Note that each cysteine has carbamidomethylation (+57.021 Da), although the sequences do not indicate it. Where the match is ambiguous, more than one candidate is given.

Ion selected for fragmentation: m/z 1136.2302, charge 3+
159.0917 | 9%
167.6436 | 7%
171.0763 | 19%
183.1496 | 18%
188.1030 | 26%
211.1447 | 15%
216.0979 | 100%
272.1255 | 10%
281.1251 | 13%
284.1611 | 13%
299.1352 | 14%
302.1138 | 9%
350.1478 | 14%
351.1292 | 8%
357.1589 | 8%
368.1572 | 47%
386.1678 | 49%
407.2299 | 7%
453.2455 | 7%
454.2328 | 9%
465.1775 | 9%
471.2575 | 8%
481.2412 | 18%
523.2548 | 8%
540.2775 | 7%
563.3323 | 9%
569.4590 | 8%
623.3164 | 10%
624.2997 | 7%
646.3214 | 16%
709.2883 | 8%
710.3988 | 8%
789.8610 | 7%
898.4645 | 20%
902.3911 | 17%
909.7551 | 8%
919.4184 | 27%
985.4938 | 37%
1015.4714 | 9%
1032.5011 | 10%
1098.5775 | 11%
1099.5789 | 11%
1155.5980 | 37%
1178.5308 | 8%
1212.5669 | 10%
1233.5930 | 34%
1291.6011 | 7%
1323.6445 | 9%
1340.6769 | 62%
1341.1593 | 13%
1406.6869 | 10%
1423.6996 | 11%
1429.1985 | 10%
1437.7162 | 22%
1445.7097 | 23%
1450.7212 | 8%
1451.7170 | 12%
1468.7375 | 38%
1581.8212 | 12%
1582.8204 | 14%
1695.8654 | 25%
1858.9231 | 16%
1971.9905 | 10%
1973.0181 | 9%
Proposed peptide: NTTSLPLTNNTYDLYNIQGQGISGMFRPYK (confidence 99%)
Mods: none | Molecular formula: C151H232N40O48S | Calculated monoisotopic mass: 3405.6663 Da | Error: +0.7 ppm | Matched intensity: 55% | Measured neutral mass: 3405.669 Da
Peak identities: 407.2299 is y3 | 563.3323 is y4 | 710.3988 is y5 | 898.4645 is y7 | 985.4938 is y8 | 1098.5775 is y9 | 1155.5980 is y10 | 1340.6769 is y12 | 1468.7375 is y13 | 1581.8212 is y14 | 1695.8654 is y15 | 1858.9231 is y16 | 1445.7097 is y25²⁺ | 216.0979 is b2 | 1323.6445 is y12-NH3 | 1450.7212 is y13-H2O | 1451.7170 is y13-NH3 | 299.1352 is b3-H2O | 386.1678 is b4-H2O | 188.1030 is a2 | 183.1496 is internal LP-CO | 211.1447 is internal LP | 540.2775 is internal PLTNN | 1099.5789 is y9 M+1 | 1582.8204 is y14 M+1

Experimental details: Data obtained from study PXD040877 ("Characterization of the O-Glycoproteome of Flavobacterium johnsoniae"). Sample from Flavobacterium johnsoniae UW101. Recorded for this sample: strain: UW101; extract: SDS-PAGE gel bands, trypsin digest. Proteolysis was carried out with trypsin. The experiment used Orbitrap Fusion Lumos as its mass spectrometer.